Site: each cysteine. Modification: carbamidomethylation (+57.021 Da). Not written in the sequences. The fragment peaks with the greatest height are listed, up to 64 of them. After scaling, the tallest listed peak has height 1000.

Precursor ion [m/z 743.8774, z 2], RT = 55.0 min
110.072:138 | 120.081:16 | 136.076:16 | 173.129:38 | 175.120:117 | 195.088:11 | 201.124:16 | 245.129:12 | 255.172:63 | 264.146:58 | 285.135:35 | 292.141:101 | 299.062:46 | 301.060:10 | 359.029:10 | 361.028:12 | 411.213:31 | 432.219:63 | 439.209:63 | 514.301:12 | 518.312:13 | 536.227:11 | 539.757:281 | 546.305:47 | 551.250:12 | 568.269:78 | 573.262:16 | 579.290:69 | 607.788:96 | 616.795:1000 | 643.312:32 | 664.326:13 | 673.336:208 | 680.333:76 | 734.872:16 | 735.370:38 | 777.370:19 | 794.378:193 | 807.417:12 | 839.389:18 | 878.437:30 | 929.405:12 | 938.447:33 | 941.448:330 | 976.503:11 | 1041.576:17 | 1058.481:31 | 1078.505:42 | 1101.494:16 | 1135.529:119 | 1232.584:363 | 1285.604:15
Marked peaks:
175.12: y1+
432.22: y4+
579.29: y5+
680.33: y6+
794.38: y7+
941.45: y8+
1078.51: y9+
539.76: y9++
1135.53: y10+
568.27: y10++
1232.58: y11+
616.80: y11++
673.34: y12++
255.17: b2+
546.31: b5+
807.42: b7+
607.79: y11-H2O++
664.33: y12-H2O++
518.31: a5+
734.87: p-H2O++
735.37: p-NH3++
195.09: int GH
285.14: int HF
292.14: int PGH
439.21: int PGHF
110.07: immonium H
120.08: immonium F
Proposed peptide: (+42.01)-VLPGHFNTFGAER - confident, 99%
Modified residues: acetylation on the N-terminus; Chemical formula: C68H99N19O19; Theoretical neutral mass: 1485.7365 Da; Cleavages seen: 10 of 12; Species: Homo sapiens; Residues the ladder does not order: G10-E12

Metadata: The biological material was derived from Homo sapiens. Proteins were cut into peptides with trypsin. These are HCD spectra.